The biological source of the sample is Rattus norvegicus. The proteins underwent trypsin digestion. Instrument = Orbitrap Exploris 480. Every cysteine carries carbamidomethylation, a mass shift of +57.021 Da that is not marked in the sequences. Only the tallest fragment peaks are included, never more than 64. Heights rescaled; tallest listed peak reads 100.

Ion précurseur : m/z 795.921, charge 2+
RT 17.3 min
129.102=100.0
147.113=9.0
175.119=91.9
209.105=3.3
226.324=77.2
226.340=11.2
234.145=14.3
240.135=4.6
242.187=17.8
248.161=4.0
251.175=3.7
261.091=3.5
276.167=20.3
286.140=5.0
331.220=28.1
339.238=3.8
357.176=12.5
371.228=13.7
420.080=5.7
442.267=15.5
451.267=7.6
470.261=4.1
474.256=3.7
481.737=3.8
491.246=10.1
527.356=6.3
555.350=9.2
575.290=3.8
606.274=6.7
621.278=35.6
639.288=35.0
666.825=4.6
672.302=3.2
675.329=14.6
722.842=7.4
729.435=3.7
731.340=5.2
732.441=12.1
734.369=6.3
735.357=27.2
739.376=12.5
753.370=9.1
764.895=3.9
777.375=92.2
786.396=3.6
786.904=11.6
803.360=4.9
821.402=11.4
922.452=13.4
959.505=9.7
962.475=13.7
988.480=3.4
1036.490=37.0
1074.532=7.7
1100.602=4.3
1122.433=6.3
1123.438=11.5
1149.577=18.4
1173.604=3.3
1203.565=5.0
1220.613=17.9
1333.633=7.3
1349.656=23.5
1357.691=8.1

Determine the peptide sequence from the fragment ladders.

Given a precursor m/z of 795.921 and a charge of 2+, the neutral mass equals 1589.827 Da.

The y ions, taken from the C-terminus, build up from water plus a proton (19.018):
y1 147.113: +128.095 = K
y2 234.145: +87.032 = S
y4 491.246: +257.101 = possibly A + W, or C(+57.02) + P, or E + Q (order not shown)
y5 606.274: +115.028 = D
y6 734.369: +128.095 = K
y7 821.402: +87.033 = S
y8 922.452: +101.050 = T
y9 1036.490: +114.038 = N
y10 1149.577: +113.087 = L/I
y11 1220.613: +71.036 = A
y12 1349.656: +129.043 = E
Subtract the last y ion from the whole peptide (MH+): 241.18 = possibly K + L/I (order not shown)

b ions: N-terminus first, starting mass one proton (1.007):
b2 242.187: +241.180 = possibly K + L/I (order not shown)
b3 371.228: +129.041 = E
b4 442.267: +71.039 = A
b5 555.350: +113.083 = L/I
b(n) 1100.602: +545.252 = residues left unassigned
b(n) 1357.691: +257.089 = possibly C(+57.02) + P, or E + Q (order not shown)
From the final b ion to the full peptide (MH+, water subtracted): 215.13 = possibly K + S (order not shown)

These singly charged ions give only part of the sequence: [241.180 Da]EALNTSKD[257.089 Da]SK. I and L are not distinguished.

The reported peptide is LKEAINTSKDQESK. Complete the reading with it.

LK weighs 241.179, for the gap of 241.180.
QE weighs 257.101, for the gap of 257.089.
The peptide's calculated mass is 1589.826 Da.

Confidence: 99%
Annotated peaks:
mz,ion
147.11,y1
234.15,y2
491.25,y4
606.27,y5
734.37,y6
821.40,y7
922.45,y8
1036.49,y9
1149.58,y10
575.29,y10 2+
1220.61,y11
1349.66,y12
675.33,y12 2+
739.38,y13 2+
242.19,b2
371.23,b3
442.27,b4
555.35,b5
1100.60,b10
1357.69,b12
129.10,y1-H2O
666.83,y12-NH3 2+
527.36,a5